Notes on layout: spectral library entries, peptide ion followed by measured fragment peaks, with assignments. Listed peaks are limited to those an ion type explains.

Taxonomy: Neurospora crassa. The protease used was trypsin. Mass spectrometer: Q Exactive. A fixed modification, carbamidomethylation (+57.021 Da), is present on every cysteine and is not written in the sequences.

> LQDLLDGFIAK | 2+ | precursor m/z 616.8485
991.546  47 <y9>
763.436  49 <y7>
650.352  60 <y6>
633.327  20 <y6-NH3>
535.324  87 <y5>
518.300  17 <y5-NH3>
433.210  56 <internal-LDGF>
357.178  100 <b3>
342.203  25 <internal-DLL>
340.152  30 <b3-NH3>
331.234  55 <y3>
320.125  63 <internal-DGF>
318.181  45 <internal-GFI>
286.141  25 <internal-LDG>
261.160  26 <internal-FI>
244.093  62 <internal-QD>
242.151  77 <b2>
233.165  47 <internal-FI-CO>
229.119  47 <internal-DL>
225.124  64 <b2-NH3>
218.151  88 <y2>
201.124  37 <y2-NH3>
147.113  52 <y1>
130.087  28 <y1-NH3>
129.103  51 <y1-H2O>
120.081  93 <imm F>
Match probability: 99%

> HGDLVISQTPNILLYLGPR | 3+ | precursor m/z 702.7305
1155.693  61 <y10>
1058.644  22 <y9>
951.492  15 <b9>
944.598  19 <y8>
850.448  15 <b8>
831.514  70 <y7>
722.390  11 <b7>
718.426  62 <y6>
704.371  12 <b7-H2O>
635.353  55 <b6>
617.339  13 <b6-H2O>
605.344  49 <y5>
522.269  100 <b5>
494.274  20 <a5>
442.278  23 <y4>
423.199  39 <b4>
329.193  38 <y3>
325.188  29 <internal-PNI>
312.167  17 <y3-NH3>
310.115  23 <b3>
216.099  18 <internal-SQ>
212.104  68 <b4^2>
195.090  12 <b2>
175.119  19 <y1>
136.076  17 <imm Y>
110.072  39 <imm H>
101.072  15 <imm Q>
Match probability: 99%

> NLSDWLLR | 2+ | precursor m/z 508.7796
789.427  74 <y6>
702.396  17 <y5>
587.369  71 <y4>
401.288  17 <y3>
389.146  15 <internal-SDW>
288.203  16 <y2>
271.177  13 <y2-NH3>
228.135  21 <b2>
211.108  11 <b2-NH3>
201.124  9 <internal-LS>
200.140  100 <a2>
183.113  32 <internal-LS-H2O>
175.120  59 <y1>
159.092  47 <imm W>
158.093  7 <y1-NH3>
112.087  6 <imm R-NH3>
Match probability: 99%

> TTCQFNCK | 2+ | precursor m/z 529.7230
856.342  28 <y6>
696.310  13 <y5>
679.290  32 <y5-NH3>
568.255  46 <y4>
436.165  13 <internal-CQF>
421.189  42 <y3>
404.161  24 <y3-NH3>
307.144  53 <y2>
203.103  26 <b2>
185.092  18 <b2-H2O>
175.106  49 <a2>
147.113  31 <y1>
133.044  54 <imm C(cam)>
130.087  100 <y1-NH3>
129.103  86 <y1-H2O>
120.081  19 <imm F>
101.072  14 <imm Q>
Match probability: 99%